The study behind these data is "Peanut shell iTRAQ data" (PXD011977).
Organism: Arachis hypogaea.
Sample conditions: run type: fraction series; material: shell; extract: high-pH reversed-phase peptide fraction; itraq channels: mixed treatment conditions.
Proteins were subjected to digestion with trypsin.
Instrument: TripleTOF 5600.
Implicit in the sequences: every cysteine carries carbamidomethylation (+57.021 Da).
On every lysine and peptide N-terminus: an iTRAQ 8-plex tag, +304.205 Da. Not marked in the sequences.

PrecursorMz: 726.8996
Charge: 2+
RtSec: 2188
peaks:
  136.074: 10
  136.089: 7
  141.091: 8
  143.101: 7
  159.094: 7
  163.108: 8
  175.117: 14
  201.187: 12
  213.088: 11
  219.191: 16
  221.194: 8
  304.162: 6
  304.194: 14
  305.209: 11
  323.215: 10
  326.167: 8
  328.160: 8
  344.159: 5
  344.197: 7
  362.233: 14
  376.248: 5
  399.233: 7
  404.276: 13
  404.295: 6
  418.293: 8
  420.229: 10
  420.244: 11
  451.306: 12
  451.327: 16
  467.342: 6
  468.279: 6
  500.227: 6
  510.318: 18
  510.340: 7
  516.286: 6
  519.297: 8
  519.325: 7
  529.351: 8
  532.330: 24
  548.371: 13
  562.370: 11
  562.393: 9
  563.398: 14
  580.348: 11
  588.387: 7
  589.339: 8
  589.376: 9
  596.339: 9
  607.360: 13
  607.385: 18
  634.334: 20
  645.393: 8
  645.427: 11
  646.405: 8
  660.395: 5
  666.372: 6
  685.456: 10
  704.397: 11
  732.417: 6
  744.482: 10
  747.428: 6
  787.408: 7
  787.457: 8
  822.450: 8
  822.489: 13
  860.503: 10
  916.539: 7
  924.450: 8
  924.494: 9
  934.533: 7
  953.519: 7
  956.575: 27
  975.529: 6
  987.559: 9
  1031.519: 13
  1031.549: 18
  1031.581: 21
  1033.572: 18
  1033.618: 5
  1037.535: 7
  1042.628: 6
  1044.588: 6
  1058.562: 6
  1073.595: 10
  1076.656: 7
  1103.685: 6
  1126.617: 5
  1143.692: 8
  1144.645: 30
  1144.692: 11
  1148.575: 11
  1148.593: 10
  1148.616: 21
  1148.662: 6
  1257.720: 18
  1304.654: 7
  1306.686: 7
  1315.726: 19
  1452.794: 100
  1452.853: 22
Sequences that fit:
- DVFEEILQR | 85%
PTMs: only the fixed ones; Formula: C58[13C]7H105N16[15N]O20; Mass error: -5.5 ppm; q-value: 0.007; Protein: Protein SLOW GREEN 1 (Ahy_A06g026085, A0A445CJE1); Protein positions: 283-291; Taxon: Arachis hypogaea; Precursor neutral mass: 1451.785 Da
Fragment annotation:
175.117	y1
305.209	intact tag
399.233	y3-NH3
420.244	b1
519.297	b2
529.351	y4
666.372	b3
924.450	b5
1033.572	y8
1037.535	b6
1452.794	precursor